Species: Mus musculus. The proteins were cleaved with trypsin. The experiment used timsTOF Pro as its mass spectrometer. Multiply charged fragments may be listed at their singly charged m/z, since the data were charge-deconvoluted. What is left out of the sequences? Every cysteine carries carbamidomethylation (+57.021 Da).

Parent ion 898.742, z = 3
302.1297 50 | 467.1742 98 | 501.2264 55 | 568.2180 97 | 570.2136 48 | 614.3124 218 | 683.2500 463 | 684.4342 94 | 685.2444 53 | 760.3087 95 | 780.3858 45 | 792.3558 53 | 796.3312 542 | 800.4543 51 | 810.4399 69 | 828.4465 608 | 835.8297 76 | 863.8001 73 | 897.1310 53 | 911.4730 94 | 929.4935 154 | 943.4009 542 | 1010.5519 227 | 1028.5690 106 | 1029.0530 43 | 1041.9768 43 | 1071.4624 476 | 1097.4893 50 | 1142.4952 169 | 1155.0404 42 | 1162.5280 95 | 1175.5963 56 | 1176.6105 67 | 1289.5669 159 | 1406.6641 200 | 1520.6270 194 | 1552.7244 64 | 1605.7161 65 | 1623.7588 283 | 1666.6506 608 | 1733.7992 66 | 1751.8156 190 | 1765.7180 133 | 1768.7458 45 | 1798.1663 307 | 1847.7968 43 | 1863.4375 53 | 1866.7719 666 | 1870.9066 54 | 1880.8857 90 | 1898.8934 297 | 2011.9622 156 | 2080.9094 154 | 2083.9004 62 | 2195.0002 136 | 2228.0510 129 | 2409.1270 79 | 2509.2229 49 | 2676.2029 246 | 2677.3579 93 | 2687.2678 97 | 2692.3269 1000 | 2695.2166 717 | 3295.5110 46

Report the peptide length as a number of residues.
Length: 22 residues.

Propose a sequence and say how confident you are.
ATAEQLK(+86.04)TVM(+15.99)DDFAQFLDTCCK
Match probability: 0.90

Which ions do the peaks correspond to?
y_3+ (467.1742), b_5+ (501.2264), y_4+ (568.2180), b_6+ (614.3124), y_5+ (683.2500), y_12++ (760.3087), y_6+ (796.3312), a_7+ (800.4543), b_7-H2O+ (810.4399), b_7+ (828.4465), b_8-H2O+ (911.4730), b_8+ (929.4935), y_7+ (943.4009), b_9-H2O+ (1010.5519), b_9+ (1028.5690), y_8+ (1071.4624), y_17++ (1097.4893), y_9+ (1142.4952), b_10+ (1175.5963), y_10+ (1289.5669), b_13+ (1552.7244), b_14+ (1623.7588), y_13+ (1666.6506), b_15-H2O+ (1733.7992), b_15+ (1751.8156), y_14+ (1765.7180), y_15+ (1866.7719), b_16-H2O+ (1880.8857), b_16+ (1898.8934), b_17+ (2011.9622), y_16+ (2080.9094), b_19+ (2228.0510)